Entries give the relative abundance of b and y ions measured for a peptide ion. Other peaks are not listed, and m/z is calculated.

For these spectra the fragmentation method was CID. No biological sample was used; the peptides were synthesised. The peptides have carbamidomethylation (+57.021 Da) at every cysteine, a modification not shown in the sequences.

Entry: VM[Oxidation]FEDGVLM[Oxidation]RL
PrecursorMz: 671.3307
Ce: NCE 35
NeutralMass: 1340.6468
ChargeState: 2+
mzs: [247.111,288.203,324.199,394.180,410.223,435.238,523.222,548.279,548.323,605.783,621.797,638.249,647.391,695.271,704.412,794.339,819.439,907.423,948.482,1054.458,1095.550,1210.559]
intensities: [144,141,3,152,36,276,158,744,744,488,149,222,99,49,368,287,344,151,210,90,1000,6]
label: ["b2","y2","y5(2+)","b3","y7(2+)","y3","b4","y9(2+)","y4","b10(2+)","y10(2+)","b5","y5","b6","y6","b7","y7","b8","y8","b9","y9","b10"]

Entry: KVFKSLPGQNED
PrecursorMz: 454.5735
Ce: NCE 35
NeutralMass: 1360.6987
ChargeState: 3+
mzs: [134.045,228.171,252.171,263.087,295.687,352.229,375.239,377.130,429.266,493.295,494.241,503.334,505.189,550.317,562.210,567.775,590.366,614.838,617.309,659.263,703.450,772.347,857.524,987.474]
intensities: [37,6,5,10,2,153,29,17,11,92,16,135,2,102,5,200,3,1000,10,34,2,1,1,1]
label: ["y1","b2","b4(2+)","y2","b5(2+)","b6(2+)","b3","y3","b8(2+)","b9(2+)","y9(2+)","b4","y4","b10(2+)","y5","y10(2+)","b5","b11(2+)","y11(2+)","y6","b6","y7","b8","y9"]

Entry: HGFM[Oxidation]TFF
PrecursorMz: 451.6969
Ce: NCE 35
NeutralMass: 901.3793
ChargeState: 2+
mzs: [166.086,295.623,313.155,342.156,369.157,414.202,489.191,561.238,590.239,708.306,737.308]
intensities: [361,10,53,1,550,23,29,1,96,1,1000]
label: ["y1","b5(2+)","y2","b3","b6(2+)","y3","b4","y4","b5","y5","b6"]

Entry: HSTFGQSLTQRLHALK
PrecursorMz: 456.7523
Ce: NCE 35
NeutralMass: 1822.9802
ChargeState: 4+
mzs: [147.113,156.769,166.121,225.098,237.111,260.197,265.622,289.184,291.192,322.866,326.146,329.651,331.234,360.561,369.243,373.167,389.572,415.211,432.258,433.272,451.265,452.905,468.293,473.214,480.233,483.796,498.592,500.288,522.271,530.236,533.970,540.338,544.262,583.854,647.883,658.294,676.394,678.855,737.478,745.326,747.384,749.928,800.452,839.445,858.410,865.537]
intensities: [17,7,4,29,23,16,65,6,4,22,53,47,13,57,30,75,140,20,79,79,154,2,9,118,33,462,24,12,22,156,36,303,10,1000,88,95,59,6,5,29,3,6,10,3,3,1]
label: ["y1","y4(3+)","y3(2+)","b2","b4(2+)","y2","b5(2+)","y7(3+)","y5(2+)","y8(3+)","b3","b6(2+)","y3","y9(3+)","y6(2+)","b7(2+)","y10(3+)","b11(3+)","y11(3+)","y7(2+)","y12(3+)","b12(3+)","y4","b4","b9(2+)","y8(2+)","b13(3+)","y13(3+)","b14(3+)","b5","y14(3+)","y9(2+)","b10(2+)","y10(2+)","y11(2+)","b6","y12(2+)","b12(2+)","y6","b7","b13(2+)","y13(2+)","y14(2+)","b15(2+)","b8","y7"]

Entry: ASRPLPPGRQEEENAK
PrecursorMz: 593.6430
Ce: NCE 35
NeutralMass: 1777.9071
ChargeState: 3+
mzs: [206.619,218.150,231.121,263.161,295.643,311.687,315.178,332.193,360.164,360.214,412.230,424.193,461.235,466.775,502.244,525.314,530.755,530.804,579.281,590.278,622.367,627.807,659.847,684.349,719.321,719.420,724.368,732.876,776.441,781.390,816.908,847.379,854.442,932.542,1003.480,1060.502,1060.601,1157.555,1254.607,1318.686,1447.729]
intensities: [2,33,1,7,4,45,152,63,8,8,12,3,80,125,13,199,60,60,82,2,28,340,360,33,33,33,635,525,30,1000,793,38,6,10,1,4,4,9,20,10,1]
label: ["b4(2+)","y2","y4(2+)","b5(2+)","y5(2+)","b6(2+)","b3","y3","y6(2+)","b7(2+)","b4","y7(2+)","y4","b9(2+)","y8(2+)","b5","y9(2+)","b10(2+)","y10(2+)","y5","b6","y11(2+)","b12(2+)","y12(2+)","y6","b7","b13(2+)","y13(2+)","b8","b14(2+)","b15(2+)","y7","y15(2+)","b9","y8","y9","b10","y10","y11","b12","b13"]